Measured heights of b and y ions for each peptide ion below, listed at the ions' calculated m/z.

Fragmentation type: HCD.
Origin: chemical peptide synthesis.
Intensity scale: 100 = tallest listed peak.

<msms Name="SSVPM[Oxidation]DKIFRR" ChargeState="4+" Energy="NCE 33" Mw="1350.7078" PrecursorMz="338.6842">
<productMz>175.071 175.119 296.190 360.199 360.237 417.751 478.288 491.269 539.795 591.373 719.468</productMz>
<intensity>15 100 8 16 89 57 12 26 19 9 4</intensity>
<ion>"b2" "y1" "y4²⁺" "y8³⁺" "y5²⁺" "y6²⁺" "y3" "y7²⁺" "y8²⁺" "y4" "y5"</ion>
</msms>

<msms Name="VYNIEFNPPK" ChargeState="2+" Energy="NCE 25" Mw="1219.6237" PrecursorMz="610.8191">
<productMz>147.113 244.166 263.139 341.218 377.182 422.732 455.261 479.753 490.266 561.285 602.330 619.309 731.372 766.377 844.456 880.420 958.499 1121.563</productMz>
<intensity>2 7 47 51 46 2 9 8 9 14 22 4 76 2 36 4 100 12</intensity>
<ion>"y1" "y2" "b2" "y3" "b3" "y7²⁺" "y4" "y8²⁺" "b4" "y9²⁺" "y5" "b5" "y6" "b6" "y7" "b7" "y8" "y9"</ion>
</msms>

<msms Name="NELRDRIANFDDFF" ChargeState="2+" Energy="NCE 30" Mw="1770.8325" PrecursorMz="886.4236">
<productMz>166.086 244.093 313.155 357.177 484.767 513.278 541.789 615.323 628.305 672.836 730.350 764.881 784.406 803.884 1144.542 1259.569</productMz>
<intensity>3 5 5 2 2 2 4 2 13 56 100 24 2 6 7 2</intensity>
<ion>"y1" "b2" "y2" "b3" "b8²⁺" "b4" "b9²⁺" "b10²⁺" "b5" "b11²⁺" "b12²⁺" "y12²⁺" "b6" "b13²⁺" "y9" "y10"</ion>
</msms>

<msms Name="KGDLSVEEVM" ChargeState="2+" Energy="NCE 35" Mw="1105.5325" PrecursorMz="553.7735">
<productMz>150.058 249.127 301.151 365.193 414.235 429.714 501.267 600.335 729.378 858.420 957.489</productMz>
<intensity>100 23 4 7 6 1 7 18 20 49 14</intensity>
<ion>"y1" "y2" "b3" "b7²⁺" "b4" "b8²⁺" "b5" "b6" "b7" "b8" "b9"</ion>
</msms>

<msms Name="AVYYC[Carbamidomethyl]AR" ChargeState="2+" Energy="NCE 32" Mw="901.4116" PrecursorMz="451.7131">
<productMz>171.113 175.119 246.156 334.176 366.660 406.187 569.250 732.313 831.382</productMz>
<intensity>17 12 4 1 3 28 49 100 3</intensity>
<ion>"b2" "y1" "y2" "b3" "y5²⁺" "y3" "y4" "y5" "y6"</ion>
</msms>

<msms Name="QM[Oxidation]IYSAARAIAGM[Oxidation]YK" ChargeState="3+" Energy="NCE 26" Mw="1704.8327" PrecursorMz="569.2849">
<productMz>147.113 276.101 498.768 534.287 577.803 585.270 625.322 659.335 715.877 789.394</productMz>
<intensity>6 6 8 16 72 8 14 100 64 6</intensity>
<ion>"y1" "b2" "y9²⁺" "y10²⁺" "y11²⁺" "y5" "b12²⁺" "y12²⁺" "y13²⁺" "y14²⁺"</ion>
</msms>

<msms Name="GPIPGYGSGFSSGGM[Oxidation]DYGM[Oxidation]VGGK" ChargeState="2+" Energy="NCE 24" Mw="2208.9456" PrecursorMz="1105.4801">
<productMz>155.081 204.134 261.156 268.166 360.224 564.281 585.303 642.325 727.344 933.446 971.901 1020.479 1028.443 1103.450 1190.482 1277.514 1481.604 1483.616 1625.657 1942.795</productMz>
<intensity>3 1 3 3 1 2 3 1 4 2 100 1 2 2 1 3 2 2 3 2</intensity>
<ion>"b2" "y2" "y3" "b3" "y4" "y6" "b6" "b7" "y7" "b10" "y20²⁺" "b11" "y21²⁺" "y11" "y12" "y13" "y15" "b16" "y17" "y20"</ion>
</msms>

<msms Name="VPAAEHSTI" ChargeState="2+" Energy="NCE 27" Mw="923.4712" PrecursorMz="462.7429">
<productMz>132.102 197.128 233.150 268.166 320.182 346.672 397.196 413.209 457.241 586.283 605.304 657.320 692.336 728.357 825.410</productMz>
<intensity>2 6 5 1 1 2 3 100 3 2 2 6 3 19 17</intensity>
<ion>"y1" "b2" "y2" "b3" "y3" "b7²⁺" "b8²⁺" "y8²⁺" "y4" "y5" "b6" "y6" "b7" "y7" "y8"</ion>
</msms>